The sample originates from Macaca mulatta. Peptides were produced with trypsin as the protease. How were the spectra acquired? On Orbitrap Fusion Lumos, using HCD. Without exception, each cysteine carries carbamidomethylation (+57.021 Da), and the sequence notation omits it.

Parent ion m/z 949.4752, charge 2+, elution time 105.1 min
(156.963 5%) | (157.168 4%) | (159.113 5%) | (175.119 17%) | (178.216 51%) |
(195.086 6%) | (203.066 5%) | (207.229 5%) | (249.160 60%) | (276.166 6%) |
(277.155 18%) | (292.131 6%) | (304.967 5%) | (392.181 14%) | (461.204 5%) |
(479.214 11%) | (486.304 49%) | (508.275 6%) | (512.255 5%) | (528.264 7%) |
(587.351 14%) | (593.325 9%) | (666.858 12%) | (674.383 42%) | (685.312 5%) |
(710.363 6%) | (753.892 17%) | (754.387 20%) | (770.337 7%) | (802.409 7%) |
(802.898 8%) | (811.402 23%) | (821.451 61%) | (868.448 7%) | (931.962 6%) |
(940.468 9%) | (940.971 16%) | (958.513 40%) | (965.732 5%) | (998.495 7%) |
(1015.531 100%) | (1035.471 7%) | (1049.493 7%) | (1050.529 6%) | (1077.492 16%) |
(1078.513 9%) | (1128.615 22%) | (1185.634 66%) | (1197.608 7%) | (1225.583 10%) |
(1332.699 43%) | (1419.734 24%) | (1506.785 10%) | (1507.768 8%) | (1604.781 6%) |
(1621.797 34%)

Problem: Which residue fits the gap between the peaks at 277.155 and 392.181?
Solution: The residue mass of aspartate (D) is 115.027, which matches the gap of 115.026.

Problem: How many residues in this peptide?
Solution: Residue count: 17.

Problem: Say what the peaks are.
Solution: {"175.12": "y1 +R", "276.17": "y2 +T", "486.30": "y4 +PL", "587.35": "y5 +T", "674.38": "y6 +S", "821.45": "y7 +F", "958.51": "y8 +H", "1015.53": "y9 +G", "508.28": "y9^2", "1128.62": "y10 +L", "1185.63": "y11 +G", "593.33": "y11^2", "1332.70": "y12 +F", "666.86": "y12^2", "1419.73": "y13 +S", "1506.79": "y14 +S", "753.89": "y14^2", "1621.80": "y15 +D", "811.40": "y15^2", "277.16": "b2 +YI", "392.18": "b3 +D", "479.21": "b4 +S", "770.34": "b7 +SFG", "1077.49": "b10 +LGH", "998.50": "y9-NH3", "461.20": "b4-H2O", "1604.78": "b15-H2O", "802.90": "b15-H2O^2", "249.16": "a2", "940.47": "prec-H2O^2", "940.97": "prec-NH3^2", "195.09": "internal GH", "203.07": "internal DS", "292.13": "internal SFG", "754.39": "y14^2+i"}

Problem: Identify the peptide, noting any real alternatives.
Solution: YIDSSFGLGHFSTPLTR
Chance of being right: 99%

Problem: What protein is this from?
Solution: Amine oxidase (AOC3, A0A1D5RHN2), residues 394 to 410 (other genes whose proteins hold it: 1).

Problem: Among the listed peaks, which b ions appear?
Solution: b2, b3, b4, b7 and b10.

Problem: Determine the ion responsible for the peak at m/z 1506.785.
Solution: m/z 1506.785 is labelled y14, which refers to the last 14 residues (SSFGLGHFSTPLTR), charge 1+.